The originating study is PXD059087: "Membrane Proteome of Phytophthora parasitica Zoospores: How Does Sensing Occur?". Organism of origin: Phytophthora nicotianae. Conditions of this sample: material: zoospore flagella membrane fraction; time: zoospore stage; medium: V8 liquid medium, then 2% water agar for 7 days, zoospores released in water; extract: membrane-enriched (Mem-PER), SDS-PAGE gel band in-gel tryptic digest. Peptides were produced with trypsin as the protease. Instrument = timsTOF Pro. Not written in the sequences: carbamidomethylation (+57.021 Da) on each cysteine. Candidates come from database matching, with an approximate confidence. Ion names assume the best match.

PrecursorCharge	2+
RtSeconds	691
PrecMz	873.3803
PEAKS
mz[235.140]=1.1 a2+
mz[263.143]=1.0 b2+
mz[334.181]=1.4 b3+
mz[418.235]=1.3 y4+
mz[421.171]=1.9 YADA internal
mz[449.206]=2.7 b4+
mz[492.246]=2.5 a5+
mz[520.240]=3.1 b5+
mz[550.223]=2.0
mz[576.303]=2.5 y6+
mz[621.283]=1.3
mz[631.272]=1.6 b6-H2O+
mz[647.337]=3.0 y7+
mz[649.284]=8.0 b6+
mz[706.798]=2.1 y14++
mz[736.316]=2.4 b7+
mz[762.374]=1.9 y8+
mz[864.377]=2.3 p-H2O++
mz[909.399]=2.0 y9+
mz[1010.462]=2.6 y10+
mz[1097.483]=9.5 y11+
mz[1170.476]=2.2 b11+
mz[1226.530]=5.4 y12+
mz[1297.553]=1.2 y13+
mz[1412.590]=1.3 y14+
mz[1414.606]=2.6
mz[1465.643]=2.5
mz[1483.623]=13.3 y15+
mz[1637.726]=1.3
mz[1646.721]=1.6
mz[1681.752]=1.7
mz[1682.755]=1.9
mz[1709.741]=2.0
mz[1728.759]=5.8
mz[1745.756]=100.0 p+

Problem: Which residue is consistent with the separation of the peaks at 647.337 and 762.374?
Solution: Peak-to-peak difference 115.037; matches aspartate (D), residue mass 115.027.

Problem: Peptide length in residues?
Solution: 17 residues long.

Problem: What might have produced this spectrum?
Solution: VYADAESTM(ox)DASAAEAK (prob. 0.99)

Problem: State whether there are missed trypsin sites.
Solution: None were missed.

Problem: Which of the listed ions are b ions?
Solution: b2, b3, b4, b5, b6, b7 and b11.

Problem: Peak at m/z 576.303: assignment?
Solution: The m/z 576.303 peak is y6+, meaning the last 6 residues (SAAEAK), charge 1+.